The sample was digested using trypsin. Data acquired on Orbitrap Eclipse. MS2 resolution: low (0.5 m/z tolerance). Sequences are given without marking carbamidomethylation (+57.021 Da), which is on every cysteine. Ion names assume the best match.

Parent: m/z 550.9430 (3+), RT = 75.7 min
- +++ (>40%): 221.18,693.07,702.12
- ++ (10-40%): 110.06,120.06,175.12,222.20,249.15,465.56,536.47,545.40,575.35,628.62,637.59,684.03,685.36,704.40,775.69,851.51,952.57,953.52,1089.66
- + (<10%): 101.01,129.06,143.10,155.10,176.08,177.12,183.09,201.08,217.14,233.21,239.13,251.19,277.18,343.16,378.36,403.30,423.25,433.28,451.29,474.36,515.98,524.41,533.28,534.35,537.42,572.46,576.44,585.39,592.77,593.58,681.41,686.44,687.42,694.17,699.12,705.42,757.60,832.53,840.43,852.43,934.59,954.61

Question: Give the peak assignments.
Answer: 110.06: immonium H, 120.06: immonium F, 175.12: y1, 221.18: a2, 249.15: b2, 403.30: y3, 465.56: b8-H2O++, 534.35: a5, 536.47: y9-H2O++, 575.35: y5, 576.44: y5 isotope, 592.77: y10-H2O++, 637.59: y11++, 693.07: y12-H2O++, 702.12: y12++, 704.40: y6, 705.42: y6 isotope, 775.69: y13++, 851.51: y7, 852.43: y7 isotope, 952.57: y8, 953.52: y8 isotope, 1089.66: y9

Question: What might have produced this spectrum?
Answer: TFEALHTFETALDR - confident

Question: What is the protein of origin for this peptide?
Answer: Uncharacterized protein (TGME49_295420, A0A125YIK6), residues 706 to 719.

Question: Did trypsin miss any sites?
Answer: It has none.

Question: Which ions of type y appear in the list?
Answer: y1, y3, y5, y6, y7, y8, y9, y11, y12 and y13.

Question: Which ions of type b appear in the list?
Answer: b2.